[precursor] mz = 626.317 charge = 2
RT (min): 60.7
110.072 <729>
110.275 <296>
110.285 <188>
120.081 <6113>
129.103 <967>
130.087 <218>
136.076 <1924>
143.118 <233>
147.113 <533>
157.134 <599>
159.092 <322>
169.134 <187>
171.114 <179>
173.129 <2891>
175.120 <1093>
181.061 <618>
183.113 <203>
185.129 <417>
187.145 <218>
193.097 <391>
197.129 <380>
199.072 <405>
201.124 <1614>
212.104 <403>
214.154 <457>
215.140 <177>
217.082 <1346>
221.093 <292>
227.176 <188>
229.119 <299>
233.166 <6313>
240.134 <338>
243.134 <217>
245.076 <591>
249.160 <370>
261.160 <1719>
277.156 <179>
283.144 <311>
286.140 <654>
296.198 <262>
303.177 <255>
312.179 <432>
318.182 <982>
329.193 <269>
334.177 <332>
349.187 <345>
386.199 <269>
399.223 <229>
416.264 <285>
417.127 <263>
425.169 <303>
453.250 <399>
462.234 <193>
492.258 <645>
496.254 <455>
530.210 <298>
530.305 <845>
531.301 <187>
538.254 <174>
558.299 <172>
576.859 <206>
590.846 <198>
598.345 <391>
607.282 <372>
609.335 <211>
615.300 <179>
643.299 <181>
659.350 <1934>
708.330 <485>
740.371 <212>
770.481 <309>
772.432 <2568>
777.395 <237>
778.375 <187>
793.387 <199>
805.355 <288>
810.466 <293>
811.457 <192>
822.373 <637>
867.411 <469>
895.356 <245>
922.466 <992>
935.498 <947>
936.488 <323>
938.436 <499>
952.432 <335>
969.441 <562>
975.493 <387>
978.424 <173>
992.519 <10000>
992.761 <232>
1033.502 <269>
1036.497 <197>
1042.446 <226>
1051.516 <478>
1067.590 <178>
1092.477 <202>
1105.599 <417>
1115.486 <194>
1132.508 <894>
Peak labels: 120.081 [F immonium] | 129.103 [y1-H2O] | 130.087 [y1-NH3] | 147.113 [y1] | 159.092 [W immonium] | 173.129 [a2] | 183.113 [b2-H2O] | 201.124 [b2] | 349.187 [y2] | 496.254 [y3] | 609.335 [y4] | 615.300 [a6] | 643.299 [b6] | 922.466 [y7] | 1033.502 [y8-H2O] | 1051.516 [y8]
Call: TVEPTDLFW[Oxidation]K
Match probability: 0.75
Could also be: nothing close

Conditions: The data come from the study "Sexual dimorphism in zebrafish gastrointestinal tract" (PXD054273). The biological material was derived from Danio rerio. The sample: material: gastrointestinal tract. For digestion, trypsin was used. Measured on Q Exactive HF (HCD).